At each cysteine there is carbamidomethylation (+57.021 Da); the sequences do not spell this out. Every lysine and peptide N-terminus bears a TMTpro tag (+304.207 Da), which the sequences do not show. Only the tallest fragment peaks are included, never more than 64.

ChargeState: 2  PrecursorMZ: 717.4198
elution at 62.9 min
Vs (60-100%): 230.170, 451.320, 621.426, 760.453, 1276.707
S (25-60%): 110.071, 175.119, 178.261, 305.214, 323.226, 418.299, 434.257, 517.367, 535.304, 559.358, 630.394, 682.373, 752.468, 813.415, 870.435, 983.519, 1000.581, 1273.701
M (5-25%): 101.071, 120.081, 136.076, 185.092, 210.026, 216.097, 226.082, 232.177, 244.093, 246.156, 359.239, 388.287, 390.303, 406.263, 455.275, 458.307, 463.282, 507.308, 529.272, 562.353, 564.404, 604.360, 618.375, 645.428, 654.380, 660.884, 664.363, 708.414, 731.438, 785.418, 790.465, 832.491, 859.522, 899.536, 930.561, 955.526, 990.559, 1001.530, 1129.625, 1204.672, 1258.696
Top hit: ETFMGLK
How sure: secure, 99%
PTMs: only the fixed ones | Elemental formula: C53[13C]14H110N10[15N]4O17S | Matched intensity: 41% | Protein match: Caspase-3 (Casp3, P70677) | Order taken from the database: none
Fragment matches: 120.081 = Imm-F; 305.214 = whole tag; 406.263 = a1; 434.257 = b1; 451.320 = y1; 507.308 = a2; 535.304 = b2; 564.404 = y2; 621.426 = y3; 654.380 = a3; 664.363 = b3-H2O; 682.373 = b3; 708.414 = parent-H2O++; 752.468 = y4; 785.418 = a4; 813.415 = b4; 870.435 = b5; 899.536 = y5; 955.526 = a6; 983.519 = b6; 1000.581 = y6

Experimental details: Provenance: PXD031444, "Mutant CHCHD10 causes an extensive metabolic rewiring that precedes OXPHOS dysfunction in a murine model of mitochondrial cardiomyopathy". The sample material stems from Mus musculus. Recorded for this sample: material: heart. Enzyme used for proteolysis: trypsin. Run on Orbitrap Fusion Lumos, fragmented with HCD.